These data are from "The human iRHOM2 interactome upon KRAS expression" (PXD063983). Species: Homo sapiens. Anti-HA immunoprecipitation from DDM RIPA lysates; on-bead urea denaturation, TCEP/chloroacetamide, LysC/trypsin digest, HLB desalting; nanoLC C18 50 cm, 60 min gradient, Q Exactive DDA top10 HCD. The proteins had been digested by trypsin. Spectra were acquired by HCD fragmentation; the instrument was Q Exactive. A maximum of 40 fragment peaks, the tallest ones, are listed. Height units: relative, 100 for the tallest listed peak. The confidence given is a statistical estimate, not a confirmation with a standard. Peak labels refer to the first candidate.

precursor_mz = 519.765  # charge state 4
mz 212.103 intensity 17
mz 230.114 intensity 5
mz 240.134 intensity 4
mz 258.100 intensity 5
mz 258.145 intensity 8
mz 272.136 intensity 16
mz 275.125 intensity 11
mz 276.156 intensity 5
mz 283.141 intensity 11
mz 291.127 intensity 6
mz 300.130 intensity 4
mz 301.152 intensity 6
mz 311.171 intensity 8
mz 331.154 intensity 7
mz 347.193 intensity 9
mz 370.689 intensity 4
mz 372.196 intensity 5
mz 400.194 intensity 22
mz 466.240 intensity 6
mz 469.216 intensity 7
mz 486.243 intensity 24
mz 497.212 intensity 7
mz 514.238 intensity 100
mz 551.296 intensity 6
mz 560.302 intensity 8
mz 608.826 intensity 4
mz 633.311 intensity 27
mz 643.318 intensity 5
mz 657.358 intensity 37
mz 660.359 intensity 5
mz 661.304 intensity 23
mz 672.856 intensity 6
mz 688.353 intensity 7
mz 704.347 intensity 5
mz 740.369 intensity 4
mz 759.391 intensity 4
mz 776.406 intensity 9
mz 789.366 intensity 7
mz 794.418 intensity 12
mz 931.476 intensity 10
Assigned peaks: 276.156 = y2 | 347.193 = y3 | 560.302 = y5 | 657.358 = y6 | 794.418 = y7 | 931.476 = y8 | 466.240 = y8^2+ | 608.826 = y11^2+ | 672.856 = y13^2+ | 272.136 = b2 | 400.194 = b3 | 514.238 = b4 | 661.304 = b5 | 331.154 = b5^2+ | 789.366 = b7 | 258.145 = y2-H2O | 776.406 = y7-H2O | 497.212 = b4-NH3 | 633.311 = b12-NH3^2+ | 372.196 = a3 | 486.243 = a4 | 212.103 = internal-PN | 230.114 = internal-GAT | 275.125 = internal-HH | 301.152 = internal-AGAT | 311.171 = internal-PNV
Sequences that fit:
1. RDQNFAGATAIHHPNVAEK: 99%
Monoisotopic mass: 2075.0297 Da; Share of listed intensity explained: 84%; Backbone bonds with an ion: 13 of 18; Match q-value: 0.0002; From protein: Lysyl endopeptidase (Q7M135); Species: Lysobacter enzymogenes; Neutral mass: 2075.031 Da; Residues whose order the peaks leave open: R1-D2, T9-I11, N15-V16, E18-K19